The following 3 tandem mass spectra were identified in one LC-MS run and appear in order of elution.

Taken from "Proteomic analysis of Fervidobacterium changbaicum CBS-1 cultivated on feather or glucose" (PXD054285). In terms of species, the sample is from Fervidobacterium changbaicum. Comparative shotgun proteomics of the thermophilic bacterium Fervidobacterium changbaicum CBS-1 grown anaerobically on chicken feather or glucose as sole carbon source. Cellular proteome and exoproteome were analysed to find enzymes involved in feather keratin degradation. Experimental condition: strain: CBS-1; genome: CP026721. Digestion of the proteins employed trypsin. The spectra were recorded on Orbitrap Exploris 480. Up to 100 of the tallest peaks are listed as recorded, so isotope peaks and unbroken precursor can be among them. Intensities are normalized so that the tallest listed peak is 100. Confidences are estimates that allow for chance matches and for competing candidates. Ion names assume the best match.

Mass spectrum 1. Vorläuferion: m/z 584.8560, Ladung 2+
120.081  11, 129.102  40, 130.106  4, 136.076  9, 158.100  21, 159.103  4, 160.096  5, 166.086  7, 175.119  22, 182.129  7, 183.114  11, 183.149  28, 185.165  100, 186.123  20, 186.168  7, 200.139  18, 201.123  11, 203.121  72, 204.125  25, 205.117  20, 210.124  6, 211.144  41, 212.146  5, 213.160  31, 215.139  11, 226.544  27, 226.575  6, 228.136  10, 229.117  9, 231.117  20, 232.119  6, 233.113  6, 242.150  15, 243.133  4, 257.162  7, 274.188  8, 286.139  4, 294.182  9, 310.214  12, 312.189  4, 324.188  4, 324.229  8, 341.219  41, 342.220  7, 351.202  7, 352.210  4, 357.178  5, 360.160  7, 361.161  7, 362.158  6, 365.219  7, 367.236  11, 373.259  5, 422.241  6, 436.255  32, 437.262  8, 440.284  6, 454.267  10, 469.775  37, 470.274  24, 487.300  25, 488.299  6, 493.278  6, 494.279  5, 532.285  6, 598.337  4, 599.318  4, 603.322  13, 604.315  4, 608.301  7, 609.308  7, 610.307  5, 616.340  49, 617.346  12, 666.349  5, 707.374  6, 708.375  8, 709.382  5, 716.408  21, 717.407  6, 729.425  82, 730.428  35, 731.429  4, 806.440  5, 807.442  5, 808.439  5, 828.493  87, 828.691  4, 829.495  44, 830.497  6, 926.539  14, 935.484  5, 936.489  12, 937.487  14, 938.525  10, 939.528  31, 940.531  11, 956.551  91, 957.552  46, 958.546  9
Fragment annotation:
mz,ion
175.119,y1 +R
274.188,y2 +V
373.259,y3 +V
487.300,y4 +N
616.340,y5 +E
729.425,y6 +I
365.219,y6++
828.493,y7 +V
956.551,y8 +Q
213.160,b2 +VI
341.219,b3 +Q
440.284,b4 +V
257.162,y2-NH3
598.337,y5-H2O
599.318,y5-NH3
939.528,y8-NH3
469.775,y8-H2O++
324.188,b3-NH3
185.165,a2
200.139,QV-CO internal
215.139,IE-CO internal
228.136,QV internal
242.150,IQ internal
243.133,IE internal
357.178,IEN internal
186.168,a2 isotope
342.220,b3 isotope
470.274,y8-H2O++ isotope
488.299,y4 isotope
617.346,y5 isotope
730.428,y6 isotope
731.429,y6 2nd isotope
829.495,y7 isotope
830.497,y7 2nd isotope
940.531,y8-NH3 isotope
957.552,y8 isotope
Rank 1: VIQVIENVVR, high, 99%
Neutral mass: 1167.697 Da

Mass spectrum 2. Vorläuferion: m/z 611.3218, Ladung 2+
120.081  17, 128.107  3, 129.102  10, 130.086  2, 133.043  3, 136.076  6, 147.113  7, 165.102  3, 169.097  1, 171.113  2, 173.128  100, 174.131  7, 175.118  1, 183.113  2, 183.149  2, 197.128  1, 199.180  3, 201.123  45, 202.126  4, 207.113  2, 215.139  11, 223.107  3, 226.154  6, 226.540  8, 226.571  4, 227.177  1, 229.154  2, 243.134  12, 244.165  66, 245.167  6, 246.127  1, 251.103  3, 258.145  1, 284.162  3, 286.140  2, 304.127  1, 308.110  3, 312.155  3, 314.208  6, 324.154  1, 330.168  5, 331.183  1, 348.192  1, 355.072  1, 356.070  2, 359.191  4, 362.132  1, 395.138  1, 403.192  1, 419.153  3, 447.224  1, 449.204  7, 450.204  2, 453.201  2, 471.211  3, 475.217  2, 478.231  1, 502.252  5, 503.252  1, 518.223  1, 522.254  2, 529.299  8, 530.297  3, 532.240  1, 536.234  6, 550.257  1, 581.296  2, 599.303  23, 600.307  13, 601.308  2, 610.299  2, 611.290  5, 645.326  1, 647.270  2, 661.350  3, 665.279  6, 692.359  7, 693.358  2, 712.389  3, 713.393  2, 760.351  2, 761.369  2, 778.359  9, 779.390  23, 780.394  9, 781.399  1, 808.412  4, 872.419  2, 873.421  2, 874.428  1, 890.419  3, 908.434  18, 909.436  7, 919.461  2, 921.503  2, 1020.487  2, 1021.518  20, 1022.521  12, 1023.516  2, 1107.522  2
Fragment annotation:
mz,ion
147.113,y1 +K
244.165,y2 +P
359.191,y3 +D
529.299,y5 +GL
692.359,y6 +Y
779.390,y7 +S
908.434,y8 +E
1021.518,y9 +L
201.123,b2 +SI
314.208,b3 +L
129.102,y1-H2O
130.086,y1-NH3
226.154,y2-H2O
890.419,y8-H2O
183.113,b2-H2O
173.128,a2
171.113,GL internal
199.180,IL-CO internal
215.139,LE-CO internal
223.107,SY-CO internal
227.177,IL internal
243.134,LE internal
251.103,SY internal
286.140,GLD internal
312.155,LES-H2O internal
330.168,LES internal
449.204,YGLD internal
136.076,Imm-Y
174.131,a2 isotope
202.126,b2 isotope
245.167,y2 isotope
450.204,YGLD internal isotope
530.297,y5 isotope
693.358,y6 isotope
780.394,y7 isotope
781.399,y7 2nd isotope
909.436,y8 isotope
1022.521,y9 isotope
1023.516,y9 2nd isotope
Rank 1: SILESYGLDPK, high, 99%
Neutral mass: 1220.629 Da
Likely also present: LSFC[Carbamidomethyl]LPPEEK, 2+, precursor 610.30. Ions: b3 348.192, y4 502.252, y5 599.303, y6 712.389, y7 872.419

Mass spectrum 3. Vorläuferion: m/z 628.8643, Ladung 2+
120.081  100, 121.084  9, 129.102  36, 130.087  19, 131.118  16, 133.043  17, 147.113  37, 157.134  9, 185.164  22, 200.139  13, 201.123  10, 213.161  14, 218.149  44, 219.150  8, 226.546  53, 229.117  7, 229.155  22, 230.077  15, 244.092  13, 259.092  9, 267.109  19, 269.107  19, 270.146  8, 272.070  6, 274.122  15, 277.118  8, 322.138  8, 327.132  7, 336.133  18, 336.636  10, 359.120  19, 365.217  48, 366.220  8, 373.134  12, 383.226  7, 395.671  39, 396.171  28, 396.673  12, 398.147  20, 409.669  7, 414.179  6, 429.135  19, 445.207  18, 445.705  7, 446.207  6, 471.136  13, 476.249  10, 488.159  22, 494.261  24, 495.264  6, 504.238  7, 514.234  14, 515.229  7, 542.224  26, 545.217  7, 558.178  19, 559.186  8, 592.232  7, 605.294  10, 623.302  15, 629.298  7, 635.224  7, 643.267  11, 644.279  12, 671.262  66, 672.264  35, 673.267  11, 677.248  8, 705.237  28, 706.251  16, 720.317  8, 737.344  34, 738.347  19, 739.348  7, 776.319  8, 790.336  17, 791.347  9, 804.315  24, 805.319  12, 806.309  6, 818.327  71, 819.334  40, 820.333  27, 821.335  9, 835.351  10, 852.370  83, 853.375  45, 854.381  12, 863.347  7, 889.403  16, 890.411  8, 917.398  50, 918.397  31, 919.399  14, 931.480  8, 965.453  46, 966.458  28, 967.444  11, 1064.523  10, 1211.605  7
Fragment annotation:
mz,ion
147.113,y1 +K
504.238,y4 +NDQ
931.480,y8
213.161,b2 +VL
129.102,y1-H2O
130.087,y1-NH3
185.164,a2
Rank 1: VLLNSLLNDQK, fairly high, 90%
Neutral mass: 1255.714 Da
Likely also present: IC[Carbamidomethyl]MHEFVIDNEEFAK, 3+, precursor 627.96. Ions: y2 218.149, b2 274.122, y3 365.217, y4 494.261, b4 542.224, y5 623.302, b5 671.262, y6 737.344, b6 818.327, y7 852.370, b7 917.398, y8 965.453, y9 1064.523